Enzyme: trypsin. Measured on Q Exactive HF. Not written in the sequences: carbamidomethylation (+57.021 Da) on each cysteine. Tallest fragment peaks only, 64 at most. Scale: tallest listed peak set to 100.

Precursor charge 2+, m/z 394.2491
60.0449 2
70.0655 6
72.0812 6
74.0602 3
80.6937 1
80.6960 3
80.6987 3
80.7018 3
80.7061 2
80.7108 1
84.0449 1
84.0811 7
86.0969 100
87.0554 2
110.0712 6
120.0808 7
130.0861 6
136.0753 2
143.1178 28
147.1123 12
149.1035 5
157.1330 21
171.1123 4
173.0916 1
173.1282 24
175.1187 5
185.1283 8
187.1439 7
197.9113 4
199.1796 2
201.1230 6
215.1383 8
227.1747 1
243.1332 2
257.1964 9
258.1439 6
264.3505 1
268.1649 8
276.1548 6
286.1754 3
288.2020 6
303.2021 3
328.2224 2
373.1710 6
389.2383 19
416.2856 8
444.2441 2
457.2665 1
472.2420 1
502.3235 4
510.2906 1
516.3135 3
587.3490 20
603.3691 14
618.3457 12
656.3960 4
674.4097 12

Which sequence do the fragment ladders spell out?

The precursor appears at m/z 394.2491 with charge 2+; its neutral mass is 786.484 Da.

y series, C-terminal end first, starting from the mass of water plus a proton (19.018):
y1 147.1123: +128.0945 = K
y2 276.1548: +129.0425 = E
y3 389.2383: +113.0835 = L/I
y4 502.3235: +113.0852 = L/I
y5 603.3691: +101.0456 = T
y6 674.4097: +71.0406 = A
Gap from the last y ion to MH+: 113.08 = L/I

With a proton (1.007) as the starting point, the b ladder from the N-terminus reads:
b2 185.1283: +184.1210 = a gap that could be A + L/I
b3 286.1754: +101.0471 = T

Peptide: LATILEK | calculated mass: 786.485 Da. The mass differences alone cannot distinguish L from I.

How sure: 95%
Interpreted peaks: 74.06 T immonium, 84.04 E-H2O immonium, 84.08 K-NH3 immonium, 86.10 L/I immonium, 130.09 y1-NH3, 147.11 y1, 157.13 a2, 173.09 int. AT, 185.13 b2, 187.14 int. TI-CO, 199.18 int. IL-CO, 215.14 int. TI, 227.17 int. IL, 243.13 int. LE, 258.14 y2-H2O, 268.16 b3-H2O, 276.15 y2, 286.18 b3, 328.22 int. TIL, 389.24 y3, 457.27 int. TILE, 502.32 y4, 603.37 y5, 656.40 y6-H2O, 674.41 y6
Probably mixed in: GISDLGVK (2+), giving 171.11 b2, 303.20 y3, 373.17 b4, 416.29 y4, 618.35 y6